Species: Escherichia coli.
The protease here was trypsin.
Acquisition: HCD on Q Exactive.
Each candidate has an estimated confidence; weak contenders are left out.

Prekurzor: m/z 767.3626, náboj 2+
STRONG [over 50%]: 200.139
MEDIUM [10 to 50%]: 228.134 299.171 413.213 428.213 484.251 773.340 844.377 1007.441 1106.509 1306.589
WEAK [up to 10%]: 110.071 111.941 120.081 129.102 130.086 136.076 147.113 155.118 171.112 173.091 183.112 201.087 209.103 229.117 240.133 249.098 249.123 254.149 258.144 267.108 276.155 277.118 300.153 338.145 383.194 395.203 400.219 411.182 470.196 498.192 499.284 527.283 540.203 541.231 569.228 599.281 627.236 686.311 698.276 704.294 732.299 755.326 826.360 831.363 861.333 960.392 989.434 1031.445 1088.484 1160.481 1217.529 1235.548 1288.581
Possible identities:
* (cam)-AVAEVYASSDAHEK | 0.70
Fragment ions: 147.11 y1 | 276.16 y2 | 413.21 y3 | 484.25 y4 | 599.28 y5 | 686.31 y6 | 773.34 y7 | 844.38 y8 | 1007.44 y9 | 1106.51 y10 | 1235.55 y11 | 1306.59 y12 | 228.13 b2 | 299.17 b3 | 428.21 b4 | 527.28 b5 | 129.10 y1-H2O | 130.09 y1-NH3 | 258.14 y2-H2O | 395.20 y3-H2O | 755.33 y7-H2O | 826.36 y8-H2O | 989.43 y9-H2O | 1288.58 y12-H2O | 200.14 a2 | 400.22 a4 | 499.28 a5 | 171.11 internal VA | 173.09 internal AE-CO | 201.09 internal AE | 209.10 internal AH | 229.12 internal EV | 249.10 internal HE-H2O | 267.11 internal HE | 300.15 internal VAE | 338.15 internal AHE | 110.07 immonium H | 136.08 immonium Y